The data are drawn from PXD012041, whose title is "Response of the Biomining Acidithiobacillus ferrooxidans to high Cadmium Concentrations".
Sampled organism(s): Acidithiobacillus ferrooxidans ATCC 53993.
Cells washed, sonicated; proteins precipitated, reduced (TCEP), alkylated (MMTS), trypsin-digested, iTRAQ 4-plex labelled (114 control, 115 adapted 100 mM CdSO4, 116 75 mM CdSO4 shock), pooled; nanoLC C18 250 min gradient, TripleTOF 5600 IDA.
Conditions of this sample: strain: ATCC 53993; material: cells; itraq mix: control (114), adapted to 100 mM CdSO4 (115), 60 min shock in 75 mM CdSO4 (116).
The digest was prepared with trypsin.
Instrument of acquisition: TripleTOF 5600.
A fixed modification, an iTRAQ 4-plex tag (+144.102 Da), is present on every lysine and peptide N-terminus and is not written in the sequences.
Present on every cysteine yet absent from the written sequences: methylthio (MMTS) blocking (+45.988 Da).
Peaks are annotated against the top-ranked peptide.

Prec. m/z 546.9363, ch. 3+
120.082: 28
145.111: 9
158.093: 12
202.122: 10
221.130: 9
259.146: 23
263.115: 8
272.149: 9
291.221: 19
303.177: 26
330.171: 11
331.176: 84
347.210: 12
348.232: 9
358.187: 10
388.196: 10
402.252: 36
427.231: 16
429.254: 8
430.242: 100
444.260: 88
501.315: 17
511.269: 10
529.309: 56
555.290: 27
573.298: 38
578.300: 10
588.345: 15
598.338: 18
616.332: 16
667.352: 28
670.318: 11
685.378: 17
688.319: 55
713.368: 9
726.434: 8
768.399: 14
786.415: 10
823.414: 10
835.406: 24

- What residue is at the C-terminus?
  The residue is arginine (R).

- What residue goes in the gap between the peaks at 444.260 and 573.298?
  Difference 129.038, in line with glutamate (E) (residue mass 129.043).

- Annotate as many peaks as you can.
  y3 +ATR = 347.210 | y4 +P = 444.260 | y5 +E = 573.298 | y6 +D = 688.319 | y7 +F = 835.406 | b2 +GE = 331.176 | b3 +V = 430.242 | b4 +V = 529.309 | b5 +S = 616.332 | y1-NH3 = 158.093 | y4-NH3 = 427.231 | y5-H2O = 555.290 | y6-H2O = 670.318 | b5-H2O = 598.338 | b7-H2O = 786.415 | a2 = 303.177 | a3 = 402.252 | a4 = 501.315 | a5 = 588.345 | imm F = 120.082 | whole tag = 145.111

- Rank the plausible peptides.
  GEVVSSTFDEPATR
Conf.: confident
Not ruled out: n/a

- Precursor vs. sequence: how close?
  Calc. m/z 546.9412, error -9.0 ppm.

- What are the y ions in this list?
  y3, y4, y5, y6 and y7.

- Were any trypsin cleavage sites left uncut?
  Missed sites: 0.